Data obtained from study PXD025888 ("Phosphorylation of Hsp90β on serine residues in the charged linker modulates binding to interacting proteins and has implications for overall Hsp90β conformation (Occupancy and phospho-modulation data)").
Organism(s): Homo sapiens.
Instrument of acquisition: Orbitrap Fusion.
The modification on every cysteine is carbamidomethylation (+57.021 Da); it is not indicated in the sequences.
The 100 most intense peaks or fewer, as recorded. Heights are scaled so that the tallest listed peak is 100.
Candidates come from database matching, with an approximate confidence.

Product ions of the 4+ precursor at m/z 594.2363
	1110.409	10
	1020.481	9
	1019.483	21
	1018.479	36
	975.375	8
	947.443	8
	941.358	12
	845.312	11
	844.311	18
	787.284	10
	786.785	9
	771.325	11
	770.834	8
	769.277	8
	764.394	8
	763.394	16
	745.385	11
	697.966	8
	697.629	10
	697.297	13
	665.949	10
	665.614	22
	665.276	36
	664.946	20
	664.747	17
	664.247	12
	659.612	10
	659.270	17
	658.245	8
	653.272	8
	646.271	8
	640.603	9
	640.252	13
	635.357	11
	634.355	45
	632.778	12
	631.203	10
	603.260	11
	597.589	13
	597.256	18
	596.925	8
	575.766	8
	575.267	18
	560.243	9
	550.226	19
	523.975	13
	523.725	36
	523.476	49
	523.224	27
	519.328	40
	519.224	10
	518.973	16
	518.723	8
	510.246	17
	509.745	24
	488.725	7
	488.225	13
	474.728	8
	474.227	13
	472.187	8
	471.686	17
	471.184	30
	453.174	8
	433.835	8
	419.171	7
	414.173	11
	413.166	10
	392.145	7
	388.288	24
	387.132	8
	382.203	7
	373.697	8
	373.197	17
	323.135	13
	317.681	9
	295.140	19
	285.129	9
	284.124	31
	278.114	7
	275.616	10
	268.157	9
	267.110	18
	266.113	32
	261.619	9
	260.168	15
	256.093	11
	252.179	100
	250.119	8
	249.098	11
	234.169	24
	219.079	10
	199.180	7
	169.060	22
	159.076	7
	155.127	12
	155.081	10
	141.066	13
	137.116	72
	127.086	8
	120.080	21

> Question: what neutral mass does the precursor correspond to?
Applying (m/z − 1.00728) × 4 yields 2372.916 Da.

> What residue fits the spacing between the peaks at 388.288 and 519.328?
Gap: 131.040 | Match: methionine (M) | Residue mass: 131.040

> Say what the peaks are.
155.127 is y1 +K[Label:13C(6)15N(2)] | 252.179 is y2 +P | 388.288 is y3 +K[Label:13C(6)15N(2)] | 519.328 is y4 +M | 260.168 is y4++ | 634.355 is y5 +D | 317.681 is y5++ | 763.394 is y6 +E | 382.203 is y6++ | 284.124 is b3 +EGP | 1110.409 is b19++ | 137.116 is y1-H2O | 234.169 is y2-H2O | 745.385 is y6-H2O | 373.197 is y6-H2O++ | 947.443 is y8-H3PO4 | 474.227 is y8-H3PO4++ | 1018.479 is y9-H3PO4 | 509.745 is y9-H3PO4++ | 550.226 is y9-NH3++ | 575.267 is y10-H3PO4++ | 632.778 is y11-H3PO4++ | 697.297 is y12-H3PO4++ | 770.834 is y13-H3PO4++ | 169.060 is b2-H2O | 266.113 is b3-H2O | 323.135 is b4-H2O | 159.076 is a2 | 127.086 is internal GP-CO | 155.081 is internal GP | 249.098 is internal EH-H2O | 267.110 is internal EH | 268.157 is internal MK[Label:13C(6)15N(2)] | 392.145 is internal FED | 413.166 is internal PGEE | 414.173 is internal EHF | 453.174 is internal GEEH | 120.080 is Imm-F | 285.129 is b3 M+1 | 373.697 is y6-H2O++ M+1 | 474.728 is y8-H3PO4++ M+1 | 510.246 is y9-H3PO4++ M+1 | 575.766 is y10-H3PO4++ M+1 | 635.357 is y5 M+1 | 764.394 is y6 M+1 | 771.325 is y13-H3PO4++ M+1 | 1019.483 is y9-H3PO4 M+1 | 1020.481 is y9-H3PO4 M+2

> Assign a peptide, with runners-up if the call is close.
EGPGEEHFEDMAS[Phospho]DEDMK[Label:13C(6)15N(2)]PK[Label:13C(6)15N(2)] - 99%